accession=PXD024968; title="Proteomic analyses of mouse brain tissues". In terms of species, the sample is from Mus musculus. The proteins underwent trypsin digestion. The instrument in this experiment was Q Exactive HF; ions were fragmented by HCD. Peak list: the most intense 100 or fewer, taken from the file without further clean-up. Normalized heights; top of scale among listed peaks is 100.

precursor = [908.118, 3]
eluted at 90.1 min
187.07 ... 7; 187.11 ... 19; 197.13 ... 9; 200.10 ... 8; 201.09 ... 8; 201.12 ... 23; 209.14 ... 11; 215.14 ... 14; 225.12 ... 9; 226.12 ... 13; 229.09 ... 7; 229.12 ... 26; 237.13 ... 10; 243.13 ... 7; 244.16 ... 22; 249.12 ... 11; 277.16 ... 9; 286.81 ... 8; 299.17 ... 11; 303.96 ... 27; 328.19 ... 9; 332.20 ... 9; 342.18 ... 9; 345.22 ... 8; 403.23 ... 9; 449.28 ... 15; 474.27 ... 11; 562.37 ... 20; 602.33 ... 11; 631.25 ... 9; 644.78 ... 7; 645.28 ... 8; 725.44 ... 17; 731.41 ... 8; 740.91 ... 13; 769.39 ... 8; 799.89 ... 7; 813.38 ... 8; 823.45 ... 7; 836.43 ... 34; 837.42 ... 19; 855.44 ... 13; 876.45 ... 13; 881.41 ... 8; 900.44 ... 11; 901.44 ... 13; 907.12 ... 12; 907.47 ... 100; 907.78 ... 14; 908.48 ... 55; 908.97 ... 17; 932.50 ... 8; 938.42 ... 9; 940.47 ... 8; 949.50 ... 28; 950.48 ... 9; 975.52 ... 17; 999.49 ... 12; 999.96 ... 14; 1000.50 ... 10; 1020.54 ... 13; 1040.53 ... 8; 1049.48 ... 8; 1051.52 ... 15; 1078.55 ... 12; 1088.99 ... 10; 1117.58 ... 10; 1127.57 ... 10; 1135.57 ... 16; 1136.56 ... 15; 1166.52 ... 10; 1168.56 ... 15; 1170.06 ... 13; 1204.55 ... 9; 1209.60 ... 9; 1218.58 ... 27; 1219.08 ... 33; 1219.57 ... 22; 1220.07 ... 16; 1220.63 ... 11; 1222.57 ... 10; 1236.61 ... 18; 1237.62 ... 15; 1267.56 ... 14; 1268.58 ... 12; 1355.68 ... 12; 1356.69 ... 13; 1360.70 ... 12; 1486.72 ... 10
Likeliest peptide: HVLVLYNC[Carbamidomethyl]QLDMTGEISFQAANAK (99%)
Theoretical neutral mass: 2721.3255 Da
Backbone bonds with an ion: 16 of 23
Source protein: Titin (Ttn, A2ASS6)
Organism: Mus musculus
Observed mass: 2721.332 Da
Stretches of unproven order: H1-V2, L3-V4, N7-C8, L10-D11, S17-F18, N22-K24
Peak assignments: [(332.20, "y3"), (403.23, "y4"), (474.27, "y5"), (602.33, "y6"), (836.43, "y8"), (949.50, "y9"), (1078.55, "y10"), (1135.57, "y11"), (1236.61, "y12"), (237.13, "b2"), (449.28, "b4"), (562.37, "b5"), (725.44, "b6"), (999.49, "b8"), (1127.57, "b9"), (1355.68, "b11"), (1486.72, "b12"), (201.12, "y2-NH3"), (932.50, "y9-NH3"), (1117.58, "y11-H2O"), (209.14, "a2"), (1000.50, "b8 isotope"), (1237.62, "y12 isotope")]